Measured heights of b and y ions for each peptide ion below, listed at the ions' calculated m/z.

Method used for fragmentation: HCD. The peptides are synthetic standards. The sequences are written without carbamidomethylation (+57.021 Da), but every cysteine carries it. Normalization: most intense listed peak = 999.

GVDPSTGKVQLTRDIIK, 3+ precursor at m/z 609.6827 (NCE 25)
147.113 | 67 (y1); 157.097 | 244 (b2); 260.197 | 11 (y2);
272.124 | 233 (b3); 373.281 | 22 (y3); 592.320 | 22 (b12(2+));
635.896 | 67 (y11(2+)); 686.420 | 67 (y12(2+)); 727.884 | 33 (b14(2+));
729.936 | 144 (y13(2+)); 778.462 | 999 (y14(2+)); 784.426 | 22 (b15(2+));
835.975 | 577 (y15(2+)); 840.968 | 55 (b16(2+))

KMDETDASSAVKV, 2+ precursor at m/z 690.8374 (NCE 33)
118.086 | 29 (y1); 246.181 | 999 (y2); 260.143 | 86 (b2);
345.250 | 114 (y3); 375.170 | 114 (b3); 396.166 | 86 (b7(2+));
416.287 | 57 (y4); 503.319 | 57 (y5); 504.212 | 57 (b4);
590.351 | 57 (y6); 605.260 | 57 (b5); 632.298 | 57 (b12(2+));
661.388 | 86 (y7); 720.287 | 171 (b6); 776.415 | 57 (y8);
791.324 | 114 (b7); 877.463 | 57 (y9); 878.356 | 57 (b8);
965.388 | 114 (b9); 1006.505 | 57 (y10); 1036.425 | 371 (b10);
1121.532 | 200 (y11); 1135.494 | 371 (b11); 1252.573 | 114 (y12)

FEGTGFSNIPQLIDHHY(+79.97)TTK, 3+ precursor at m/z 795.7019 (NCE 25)
147.113 | 10 (y1); 277.118 | 310 (b2); 334.140 | 70 (b3);
433.681 | 30 (y6(2+)); 435.187 | 60 (b4); 547.737 | 20 (y8(2+));
716.835 | 370 (y11(2+)); 773.377 | 70 (y12(2+)); 830.398 | 80 (y13(2+));
866.356 | 20 (y6); 873.914 | 410 (y14(2+)); 947.448 | 220 (y15(2+));
953.436 | 20 (b9); 975.959 | 440 (y16(2+)); 1026.483 | 190 (y17(2+));
1054.994 | 999 (y18(2+)); 1119.515 | 60 (y19(2+)); 1119.996 | 20 (b19(2+));
1432.662 | 120 (y11)

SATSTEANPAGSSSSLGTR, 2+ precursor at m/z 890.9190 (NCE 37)
159.076 | 60 (b2); 175.119 | 60 (y1); 260.124 | 50 (b3);
276.167 | 10 (y2); 333.188 | 60 (y3); 446.272 | 30 (y4);
510.259 | 30 (y11(2+)); 533.304 | 30 (y5); 620.336 | 40 (y6);
648.284 | 10 (b7); 707.368 | 70 (y7); 794.400 | 60 (y8);
851.422 | 210 (y9); 922.459 | 90 (y10); 1019.512 | 999 (y11);
1133.555 | 260 (y12); 1204.592 | 210 (y13); 1333.634 | 80 (y14);
1434.682 | 40 (y15); 1521.714 | 30 (y16)

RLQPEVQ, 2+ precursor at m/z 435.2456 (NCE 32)
147.076 | 549 (y1); 246.145 | 140 (y2); 270.192 | 50 (b2);
398.251 | 629 (b3); 472.240 | 40 (y4); 495.304 | 10 (b4);
624.346 | 999 (b5); 723.415 | 240 (b6)

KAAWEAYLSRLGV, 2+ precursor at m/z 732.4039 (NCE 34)
118.086 | 20 (y1); 175.108 | 30 (y2); 200.139 | 210 (b2);
271.176 | 280 (b3); 288.192 | 20 (y3); 444.293 | 90 (y4);
457.256 | 180 (b4); 531.325 | 270 (y5); 586.298 | 170 (b5);
588.812 | 150 (b10(2+)); 644.409 | 330 (y6); 657.336 | 90 (b6);
673.864 | 50 (b12(2+)); 807.472 | 529 (y7); 820.399 | 70 (b7);
878.509 | 999 (y8); 933.483 | 50 (b8); 1007.552 | 829 (y9);
1020.515 | 20 (b9); 1176.616 | 20 (b10); 1193.631 | 519 (y10);
1264.668 | 539 (y11); 1335.706 | 350 (y12)

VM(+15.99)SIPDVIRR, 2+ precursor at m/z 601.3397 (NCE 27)
175.119 | 460 (y1); 247.111 | 260 (b2); 334.143 | 250 (b3);
378.230 | 260 (y6(2+)); 434.772 | 100 (y7(2+)); 447.227 | 250 (b4);
478.288 | 170 (y8(2+)); 543.373 | 849 (y4); 551.805 | 230 (y9(2+));
659.307 | 160 (b6); 755.452 | 999 (y6); 955.568 | 120 (y8);
1027.560 | 240 (b9)

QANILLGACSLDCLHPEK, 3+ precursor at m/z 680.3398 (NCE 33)
147.113 | 130 (y1); 200.103 | 190 (b2); 276.155 | 70 (y2);
314.146 | 180 (b3); 373.208 | 999 (y3); 392.195 | 40 (y6(2+));
427.230 | 110 (b4); 506.250 | 40 (y8(2+)); 510.267 | 210 (y4);
540.314 | 80 (b5); 549.766 | 40 (y9(2+)); 623.351 | 70 (y5);
629.781 | 140 (y10(2+)); 653.398 | 50 (b6); 665.300 | 60 (y11(2+));
693.811 | 200 (y12(2+)); 710.420 | 40 (b7); 750.353 | 160 (y13(2+));
781.457 | 20 (b8); 783.382 | 220 (y6); 806.895 | 100 (y14(2+));
898.409 | 460 (y7); 1011.493 | 230 (y8); 1098.525 | 380 (y9);
1258.555 | 130 (y10); 1329.593 | 50 (y11); 1386.614 | 170 (y12);
1499.698 | 50 (y13)